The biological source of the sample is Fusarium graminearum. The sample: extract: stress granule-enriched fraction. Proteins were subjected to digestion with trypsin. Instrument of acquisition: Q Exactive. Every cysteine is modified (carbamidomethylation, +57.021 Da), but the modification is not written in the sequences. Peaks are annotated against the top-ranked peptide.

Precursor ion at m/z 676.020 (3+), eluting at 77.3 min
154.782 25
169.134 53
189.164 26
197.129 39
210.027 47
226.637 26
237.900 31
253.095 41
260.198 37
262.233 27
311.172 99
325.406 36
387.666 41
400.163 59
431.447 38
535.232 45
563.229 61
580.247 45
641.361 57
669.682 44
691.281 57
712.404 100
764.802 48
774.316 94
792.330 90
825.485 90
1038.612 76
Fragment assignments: internal-PV-CO 169.134; internal-PV 197.129; b2 253.095; y2 260.198; internal-PVN 311.172; b6-H2O 2+ 387.666; b3 400.163; a4 535.232; b4 563.229; y5 641.361; b5 691.281; y6 712.404; b6-H2O 774.316; b6 792.330; y7 825.485; y9 1038.612
Peptide call: HDFYQTPVNVIASFFLK (near certain, 99%)
Elemental formula: C98H140N22O25
Theoretical neutral mass: 2025.0360 Da
Explained intensity: 73%
Cleavages seen: 10 of 16
From protein: CORD and CS domain-containing protein (FUG_LOCUS257655, A0A2H3GCF7)
Neutral mass: 2025.038 Da
Stretches of unproven order: H1-D2, P7-V8, N9-V10, S13-F15, L16-K17